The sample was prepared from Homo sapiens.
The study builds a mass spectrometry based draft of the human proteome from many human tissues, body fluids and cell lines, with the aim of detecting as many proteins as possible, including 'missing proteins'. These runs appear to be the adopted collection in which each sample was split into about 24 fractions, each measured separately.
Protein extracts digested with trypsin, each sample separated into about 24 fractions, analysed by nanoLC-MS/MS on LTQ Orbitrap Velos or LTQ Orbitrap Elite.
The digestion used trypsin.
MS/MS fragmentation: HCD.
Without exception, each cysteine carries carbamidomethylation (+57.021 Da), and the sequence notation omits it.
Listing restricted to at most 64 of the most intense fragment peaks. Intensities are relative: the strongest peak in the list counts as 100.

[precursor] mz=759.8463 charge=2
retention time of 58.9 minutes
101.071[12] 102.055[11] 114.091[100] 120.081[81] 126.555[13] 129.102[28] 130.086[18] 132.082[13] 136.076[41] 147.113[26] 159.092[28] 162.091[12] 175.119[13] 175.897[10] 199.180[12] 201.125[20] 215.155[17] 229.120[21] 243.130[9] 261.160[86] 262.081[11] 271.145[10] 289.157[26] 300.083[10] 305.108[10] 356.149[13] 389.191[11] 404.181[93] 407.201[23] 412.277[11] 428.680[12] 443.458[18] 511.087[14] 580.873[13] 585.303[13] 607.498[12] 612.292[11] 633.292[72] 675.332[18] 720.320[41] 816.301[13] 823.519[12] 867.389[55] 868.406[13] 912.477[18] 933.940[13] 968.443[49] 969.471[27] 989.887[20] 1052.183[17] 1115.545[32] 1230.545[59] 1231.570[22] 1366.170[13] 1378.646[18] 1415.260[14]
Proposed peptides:
  (+42.01)-VFDFTFSPEEMK, 99%
PTMs: acetylation on the N-terminus; Calculated mass: 1517.6748 Da; Precursor error: +2.1 ppm; Intensity explained: 57%; Protein: Aldo-keto reductase family 1 member A1 (AKR1A1, P14550); Position in protein: 276-287; Organism: Homo sapiens; Neutral mass: 1517.678 Da; Residues whose order the peaks leave open: V1-F2, P8-E9, E10-M11
Peak identities:
102.055,immonium E
114.091,a1
120.081,immonium F
129.102,y1-18
130.086,y1-17
147.113,y1
261.160,a2
271.145,b2-18
289.157,b2
356.149,int(PEE)
389.191,y3-18
404.181,b3
407.201,y3
633.292,y5
720.320,y6
867.389,y7
968.443,y8
1230.545,y10